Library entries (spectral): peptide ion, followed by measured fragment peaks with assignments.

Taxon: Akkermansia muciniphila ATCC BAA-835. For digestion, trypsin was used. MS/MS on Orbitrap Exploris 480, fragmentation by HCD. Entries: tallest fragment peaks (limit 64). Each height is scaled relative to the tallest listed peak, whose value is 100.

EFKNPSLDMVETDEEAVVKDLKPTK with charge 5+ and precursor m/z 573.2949
102.055 50 a1+
104.053 54 imm. M
129.102 54 y1-H2O+
136.076 22
157.134 15
171.077 15
201.124 27 internal SL
203.122 20 internal MV-CO
219.080 34 internal DM-CO
227.102 17
229.118 35 internal LD
231.116 14 internal MV
247.075 27 internal DM
249.124 11 a2+
293.699 16 y5++
320.166 21
320.661 15
329.171 18
334.164 22
340.185 10
345.213 58 y3+
387.204 16 b3-H2O+
413.203 14 internal PSLD
457.225 12 b8-H2O++
464.795 14 y8++
501.245 36 b4-H2O+
514.328 14 y9++
519.258 11 b4+
524.955 11 y14+++
543.806 34
544.316 17
549.849 28 y10++
561.966 17
586.393 17 y5+
605.351 10
609.330 14
614.370 30 y11++
657.884 35
667.319 23
668.313 15
669.887 10 y12-H2O++
678.891 33 y12++
685.330 33 b6-H2O+
697.429 16
701.420 18 y6+
713.405 10
721.918 17
736.403 48 y13++
747.426 43
777.927 17 y14-H2O++
786.437 22
786.929 100 y14++
796.492 17
798.409 10 b7-H2O+
829.517 20 y7+
842.444 36 y15-H2O++
851.450 77 y15++
900.985 37 y16++
913.442 34 b8-H2O+
928.588 25 y8+
931.449 21 b8+
959.553 14
1044.480 13 b9-H2O+
1062.494 10 b9+
Probability correct: 0.99

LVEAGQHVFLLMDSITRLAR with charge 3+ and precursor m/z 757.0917
101.071 3 imm. Q
102.055 4 imm. E
110.071 6 imm. H
114.400 3
120.081 12 imm. F
129.102 12
136.076 5
159.092 6
173.128 9 internal SI-CO
175.119 13 y1+
185.165 68 a2+
201.124 6 internal SI
213.160 38 b2+
214.640 4
216.098 4
229.120 4 internal VE
342.202 15 b3+
408.756 26 y7++
413.240 4 b4+
455.198 5
557.981 5
558.318 5
588.330 4 y10++
594.999 3
595.320 3
619.676 7
622.293 4
643.357 23 y17+++
644.875 5 y11++
645.385 3
674.690 4
680.369 23
686.371 33 y18+++
707.382 3 a7+
718.409 25 y12++
719.397 28 y19+++
735.381 7 b7+
751.083 3 parent-H2O+++
751.417 8 parent-NH3+++
767.941 26 y13++
775.447 4
812.321 3
816.508 11 y7+
834.449 5 b8+
836.473 44 y14++
849.421 4
892.497 4
900.505 13 y15++
909.381 7
914.497 3 y8-NH3+
920.502 4 y16-NH3++
929.016 48 y16++
956.007 4 b17++
956.516 5 b17++ M+1
964.532 47 y17++
1012.553 3 b18++
1020.052 11 y18-H2O++
1020.545 20 y18-NH3++
1029.057 100 y18++
1030.537 16
1048.565 4
1078.597 11 y19++
1079.580 7
1241.593 3
Probability correct: 0.99